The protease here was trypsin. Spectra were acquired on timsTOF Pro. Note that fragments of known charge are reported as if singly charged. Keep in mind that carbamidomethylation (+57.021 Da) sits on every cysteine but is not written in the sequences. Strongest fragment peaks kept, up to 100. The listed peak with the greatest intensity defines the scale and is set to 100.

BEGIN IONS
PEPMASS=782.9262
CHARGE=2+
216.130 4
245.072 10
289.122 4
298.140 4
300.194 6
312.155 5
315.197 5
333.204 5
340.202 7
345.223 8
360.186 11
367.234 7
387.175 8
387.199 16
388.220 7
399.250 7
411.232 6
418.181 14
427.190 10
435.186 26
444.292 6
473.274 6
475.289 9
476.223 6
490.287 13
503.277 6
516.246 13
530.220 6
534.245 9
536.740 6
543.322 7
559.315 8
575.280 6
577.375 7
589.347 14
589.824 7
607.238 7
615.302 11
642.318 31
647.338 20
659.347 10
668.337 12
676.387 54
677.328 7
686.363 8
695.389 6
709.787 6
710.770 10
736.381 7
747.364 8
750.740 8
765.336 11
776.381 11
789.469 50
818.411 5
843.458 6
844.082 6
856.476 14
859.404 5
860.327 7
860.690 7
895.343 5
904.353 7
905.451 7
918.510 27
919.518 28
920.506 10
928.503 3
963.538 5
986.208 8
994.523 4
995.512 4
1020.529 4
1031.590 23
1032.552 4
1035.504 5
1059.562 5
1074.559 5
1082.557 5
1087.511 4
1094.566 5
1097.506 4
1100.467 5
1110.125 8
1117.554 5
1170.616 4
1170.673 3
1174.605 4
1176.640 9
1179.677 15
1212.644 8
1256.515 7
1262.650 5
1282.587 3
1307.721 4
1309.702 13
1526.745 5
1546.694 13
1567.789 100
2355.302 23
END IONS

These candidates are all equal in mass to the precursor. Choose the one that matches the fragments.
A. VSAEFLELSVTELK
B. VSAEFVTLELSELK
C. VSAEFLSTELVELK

A
The number of matched b and y ions is 10 for A, 4 for B and 5 for C.

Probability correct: 99%
Peak annotations: y6 676.387; y7 789.469; y8 iso1 919.518; y8 918.510; SAEF internal 435.186; y9 1031.590; b6 647.338; y5 589.347; y4 490.287; b5-H2O 516.246; b7 776.381; b5 534.245; LSV internal 300.194; y11 1307.721